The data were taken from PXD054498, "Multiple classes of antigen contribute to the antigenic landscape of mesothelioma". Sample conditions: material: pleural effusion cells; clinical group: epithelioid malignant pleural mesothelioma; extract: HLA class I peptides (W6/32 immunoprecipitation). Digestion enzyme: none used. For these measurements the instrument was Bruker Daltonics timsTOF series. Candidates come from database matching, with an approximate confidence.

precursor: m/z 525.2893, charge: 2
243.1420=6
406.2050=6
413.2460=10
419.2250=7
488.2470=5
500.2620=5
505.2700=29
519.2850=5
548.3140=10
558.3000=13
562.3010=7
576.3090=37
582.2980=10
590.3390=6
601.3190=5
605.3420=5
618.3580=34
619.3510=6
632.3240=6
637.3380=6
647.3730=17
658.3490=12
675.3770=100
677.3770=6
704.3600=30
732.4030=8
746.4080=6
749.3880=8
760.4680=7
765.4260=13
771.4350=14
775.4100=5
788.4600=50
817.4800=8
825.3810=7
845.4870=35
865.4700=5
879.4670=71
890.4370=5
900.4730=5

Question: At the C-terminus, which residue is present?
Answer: That is tryptophan (W).

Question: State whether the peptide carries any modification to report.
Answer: No modifications to list.

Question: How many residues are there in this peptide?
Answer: Residues: 9.

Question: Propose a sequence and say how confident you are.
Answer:
#1 AVNKYVIGW (high)

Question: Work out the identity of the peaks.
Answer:
637.3380,y5
765.4260,y6
879.4670,y7
413.2460,b4
576.3090,b5
675.3770,b6
788.4600,b7
845.4870,b8
558.3000,b5-H2O
658.3490,b6-NH3
771.4350,b7-NH3
548.3140,a5
760.4680,a7
817.4800,a8
243.1420,int(NK)
406.2050,int(NKY)
505.2700,int(VNKY)

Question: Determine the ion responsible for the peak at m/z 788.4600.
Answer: Peak at m/z 788.4600, assigned b7: the first 7 residues (AVNKYVI), charge 1+.

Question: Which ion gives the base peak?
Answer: For m/z 675.3770, the assignment is b6: the first 6 residues (AVNKYV), charge 1+.

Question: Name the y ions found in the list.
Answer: y5, y6 and y7.